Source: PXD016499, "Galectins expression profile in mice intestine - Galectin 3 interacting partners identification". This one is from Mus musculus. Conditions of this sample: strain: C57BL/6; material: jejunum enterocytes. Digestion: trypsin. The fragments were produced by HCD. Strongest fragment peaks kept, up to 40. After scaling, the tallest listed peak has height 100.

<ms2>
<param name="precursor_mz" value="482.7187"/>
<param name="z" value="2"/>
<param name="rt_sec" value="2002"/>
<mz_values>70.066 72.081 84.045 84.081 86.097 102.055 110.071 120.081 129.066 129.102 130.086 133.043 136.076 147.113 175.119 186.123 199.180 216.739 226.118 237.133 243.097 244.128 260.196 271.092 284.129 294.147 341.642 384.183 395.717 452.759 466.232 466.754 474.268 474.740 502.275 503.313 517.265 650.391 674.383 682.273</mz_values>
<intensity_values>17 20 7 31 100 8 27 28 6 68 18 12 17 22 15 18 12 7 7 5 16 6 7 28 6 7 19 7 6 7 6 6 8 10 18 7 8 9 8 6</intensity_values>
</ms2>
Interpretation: (+26)-EDIDTAM(ox)K
Posterior probability: 0.90
Runners-up: none
Modified residues: an acetaldehyde adduct on the N-terminus and oxidation on M7
Calculated mass: 963.4219 Da
Precursor error: +1.0 ppm
Bonds covered: 4 of 7
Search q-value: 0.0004
Protein: Hydroxyacyl-coenzyme A dehydrogenase, mitochondrial (Hadh, Q61425)
Residues: 242-249
Protein's organism: Mus musculus
Stretches of unproven order: E1-D2, I3-D4, T5-A6
Fragment assignments:
84.045  Imm-E-H2O
84.081  Imm-K-NH3
86.097  Imm-L/I
102.055  Imm-E
129.102  y1-H2O
130.086  y1-NH3
147.113  y1
243.097  a2
271.092  b2
294.147  y2
466.232  y4